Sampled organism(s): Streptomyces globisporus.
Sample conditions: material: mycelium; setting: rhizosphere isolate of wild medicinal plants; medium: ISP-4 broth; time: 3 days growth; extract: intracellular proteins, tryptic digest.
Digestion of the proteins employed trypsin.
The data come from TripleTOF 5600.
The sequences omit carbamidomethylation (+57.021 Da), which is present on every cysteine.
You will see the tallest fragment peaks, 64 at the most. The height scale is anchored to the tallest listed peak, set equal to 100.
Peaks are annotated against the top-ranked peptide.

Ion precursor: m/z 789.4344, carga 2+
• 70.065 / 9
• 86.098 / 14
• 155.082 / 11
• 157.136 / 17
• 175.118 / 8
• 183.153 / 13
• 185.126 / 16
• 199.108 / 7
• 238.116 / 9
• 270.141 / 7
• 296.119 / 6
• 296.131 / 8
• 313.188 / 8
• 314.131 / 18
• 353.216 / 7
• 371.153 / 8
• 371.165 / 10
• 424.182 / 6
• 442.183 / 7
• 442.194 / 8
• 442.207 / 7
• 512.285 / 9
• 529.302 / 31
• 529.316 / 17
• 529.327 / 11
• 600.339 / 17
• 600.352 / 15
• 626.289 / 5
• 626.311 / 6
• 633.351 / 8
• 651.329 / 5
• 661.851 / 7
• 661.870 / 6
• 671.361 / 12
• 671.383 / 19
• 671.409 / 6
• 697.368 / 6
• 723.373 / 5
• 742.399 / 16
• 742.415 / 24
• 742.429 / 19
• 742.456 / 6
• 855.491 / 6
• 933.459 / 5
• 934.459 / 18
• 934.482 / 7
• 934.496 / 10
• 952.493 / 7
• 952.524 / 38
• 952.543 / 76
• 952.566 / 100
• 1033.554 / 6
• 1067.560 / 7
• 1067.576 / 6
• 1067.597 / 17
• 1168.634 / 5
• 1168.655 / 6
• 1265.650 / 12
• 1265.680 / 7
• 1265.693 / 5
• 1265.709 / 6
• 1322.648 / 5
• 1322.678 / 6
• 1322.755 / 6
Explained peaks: y1 +R 175.118, y5 529.316, y6 +A 600.352, y7 +A 671.383, y8 +A 742.415, y9 +I 855.491, y10 +P 952.566, y11 +D 1067.576, y12 +T 1168.634, y13 +P 1265.680, y13++ 633.351, y14++ +G 661.851, y15++ +A 697.368, b2 +AL 185.126, b4 +AG 313.188, b7 +PTD 626.311, b8 +P 723.373, y5-NH3 512.285, a2 157.136, internal PTD 314.131, internal PIAA 353.216, internal GPTD 371.153, immonium P 70.065, immonium L/I 86.098
Candidates, best first: {"ALAGPTDPIAAAPGSIR": "99%"}
Modifications: none | Calculated mass: 1576.8573 Da | Intensity explained: 42% | Bonds covered: 12 of 16 | Order taken from the database: A1-L2, P13-I16